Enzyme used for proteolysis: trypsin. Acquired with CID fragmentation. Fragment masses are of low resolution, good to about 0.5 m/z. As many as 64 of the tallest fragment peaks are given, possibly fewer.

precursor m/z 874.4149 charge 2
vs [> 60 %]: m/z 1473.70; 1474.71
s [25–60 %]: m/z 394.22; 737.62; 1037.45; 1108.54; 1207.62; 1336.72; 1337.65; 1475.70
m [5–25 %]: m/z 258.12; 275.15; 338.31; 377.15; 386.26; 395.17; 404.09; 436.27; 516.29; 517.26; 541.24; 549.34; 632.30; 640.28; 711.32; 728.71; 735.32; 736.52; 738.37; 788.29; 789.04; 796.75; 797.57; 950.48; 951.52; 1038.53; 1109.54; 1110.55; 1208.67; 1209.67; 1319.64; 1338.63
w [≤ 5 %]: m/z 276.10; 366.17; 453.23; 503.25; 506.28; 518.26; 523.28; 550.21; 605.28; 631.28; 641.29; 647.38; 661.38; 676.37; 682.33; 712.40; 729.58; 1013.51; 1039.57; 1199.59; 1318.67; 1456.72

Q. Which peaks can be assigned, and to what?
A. 258.12 b2-NH3 | 275.15 b2 | 394.22 b3-H2O | 436.27 y3 | 523.28 b4-H2O | 541.24 b4 | 549.34 y4 | 550.21 y4 iso1 | 640.28 b5 | 641.29 b5 iso1 | 661.38 y5-NH3 | 711.32 b6 | 712.40 b6 iso1 | 735.32 y6 | 737.62 y13²⁺ | 950.48 y8 | 951.52 y8 iso1 | 1013.51 b9 | 1037.45 y9 | 1038.53 y9 iso1 | 1108.54 y10 | 1109.54 y10 iso1 | 1199.59 b11 | 1207.62 y11 | 1208.67 y11 iso1 | 1318.67 y12-H2O | 1319.64 y12-NH3 | 1336.72 y12 | 1337.65 y12 iso1 | 1456.72 y13-NH3 | 1473.70 y13 | 1474.71 y13 iso1

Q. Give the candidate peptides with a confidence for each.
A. HHHEVASSQGEINFR
Reliability: 0.99
Could also be: none

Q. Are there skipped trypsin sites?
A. There are none.

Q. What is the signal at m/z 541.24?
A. The m/z 541.24 peak is b4, meaning the first 4 residues (HHHE), charge 1+.